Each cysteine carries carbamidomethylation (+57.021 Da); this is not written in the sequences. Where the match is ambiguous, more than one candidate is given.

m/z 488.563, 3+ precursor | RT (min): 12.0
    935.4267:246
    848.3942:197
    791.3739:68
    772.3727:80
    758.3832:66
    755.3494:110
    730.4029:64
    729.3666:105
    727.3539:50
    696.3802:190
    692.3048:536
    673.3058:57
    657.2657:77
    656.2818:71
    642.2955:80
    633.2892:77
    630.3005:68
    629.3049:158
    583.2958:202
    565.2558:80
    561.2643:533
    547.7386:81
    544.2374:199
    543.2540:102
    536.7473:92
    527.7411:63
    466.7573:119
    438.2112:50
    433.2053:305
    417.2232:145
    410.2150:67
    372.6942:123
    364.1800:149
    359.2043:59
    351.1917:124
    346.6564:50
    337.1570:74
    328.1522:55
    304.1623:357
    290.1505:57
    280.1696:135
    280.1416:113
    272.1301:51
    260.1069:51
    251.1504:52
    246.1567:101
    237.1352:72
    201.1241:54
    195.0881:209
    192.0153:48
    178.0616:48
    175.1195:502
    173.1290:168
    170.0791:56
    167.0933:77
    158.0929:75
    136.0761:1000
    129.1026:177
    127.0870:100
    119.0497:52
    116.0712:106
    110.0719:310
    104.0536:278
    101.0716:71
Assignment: [Carbamyl]-YKGHSGVMQEER
P(correct): 0.55
Close rivals: YK[Carbamyl]GHSGVMQEER (0.35)
Positional isomers that this scan does not fully resolve.
Species: Candidatus Nitrospira
Precursor neutral mass: 1462.667 Da
Fragment matches (first sequence):
  175.1195 y1
  304.1623 y2
  433.2053 y3
  561.2643 y4
  692.3048 y5
  346.6564 y5 2+
  791.3739 y6
  848.3942 y7
  935.4267 y8
  536.7473 y9 2+
  565.2558 y10 2+
  629.3049 y11 2+
  673.3058 b6
  337.1570 b6 2+
  772.3727 b7
  158.0929 y1-NH3
  543.2540 y4-H2O
  544.2374 y4-NH3
  272.1301 y4-H2O 2+
  527.7411 y9-H2O 2+
  656.2818 b6-NH3
  328.1522 b6-H2O 2+
  755.3494 b7-NH3
  167.0933 int GH-CO
  195.0881 int GH
  260.1069 int MQ
  410.2150 int KGHS
  101.0716 Q immonium
  104.0536 M immonium
  110.0719 H immonium
  136.0761 Y immonium

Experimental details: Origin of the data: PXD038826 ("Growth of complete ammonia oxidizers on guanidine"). The sample was obtained from Candidatus Nitrospira inopinata. Proteins were cut into peptides with trypsin. Mass spectrometer Q Exactive HF, fragmentation HCD.